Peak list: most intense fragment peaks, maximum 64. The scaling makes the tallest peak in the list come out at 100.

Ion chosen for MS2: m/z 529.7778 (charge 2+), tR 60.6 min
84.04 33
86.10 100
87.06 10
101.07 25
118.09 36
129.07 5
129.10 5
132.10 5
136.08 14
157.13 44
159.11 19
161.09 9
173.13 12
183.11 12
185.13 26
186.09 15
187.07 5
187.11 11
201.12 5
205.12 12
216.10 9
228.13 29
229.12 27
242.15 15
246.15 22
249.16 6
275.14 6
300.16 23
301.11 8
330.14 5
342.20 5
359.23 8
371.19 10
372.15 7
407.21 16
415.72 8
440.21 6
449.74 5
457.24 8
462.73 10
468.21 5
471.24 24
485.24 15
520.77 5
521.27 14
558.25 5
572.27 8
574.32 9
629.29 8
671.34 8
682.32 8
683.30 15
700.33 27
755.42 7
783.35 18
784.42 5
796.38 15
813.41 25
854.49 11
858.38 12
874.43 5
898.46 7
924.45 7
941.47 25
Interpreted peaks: 84.04 (imm(Q-NH3)), 86.10 (imm(L/I)), 87.06 (imm(N)), 101.07 (imm(Q)), 118.09 (y1), 157.13 (a2), 185.13 (b2), 186.09 (int(AN)), 187.07 (int(DA)), 216.10 (int(SQ)), 228.13 (y2-H2O), 229.12 (y2-NH3), 242.15 (int(QL)), 246.15 (y2), 300.16 (b3), 301.11 (int(DAN)), 330.14 (int(NSQ)), 342.20 (y3-NH3), 359.23 (y3), 371.19 (b4), 457.24 (a5), 468.21 (b5-NH3), 485.24 (b5), 520.77 (precursor-H2O(2+)), 521.27 (precursor-NH3(2+)), 572.27 (b6), 574.32 (y5), 671.34 (y6-NH3), 682.32 (b7-H2O), 683.30 (b7-NH3), 700.33 (b7), 796.38 (b8-NH3), 813.41 (b8), 874.43 (y8), 924.45 (b9-NH3), 941.47 (b9)
Plausible peptides: {"ALDANSQLQV": 0.99}
Theoretical neutral mass: 1057.5404 Da | Precursor error: +0.6 ppm

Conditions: The sample under study is from Homo sapiens. Experimental condition: run type: fraction series; strain: SK-N-MC expressing HLA-A*02:01; material: cells; health: Ewing sarcoma; treatment: interferon gamma; dose: 100 IU/mL; time: 24 h; extract: HLA class I peptides (bb7.2 immunoprecipitation); fraction: 5. No protease digestion was performed before the peptides were measured. The peptide ions were fragmented by HCD; the mass spectrometer was Orbitrap Fusion.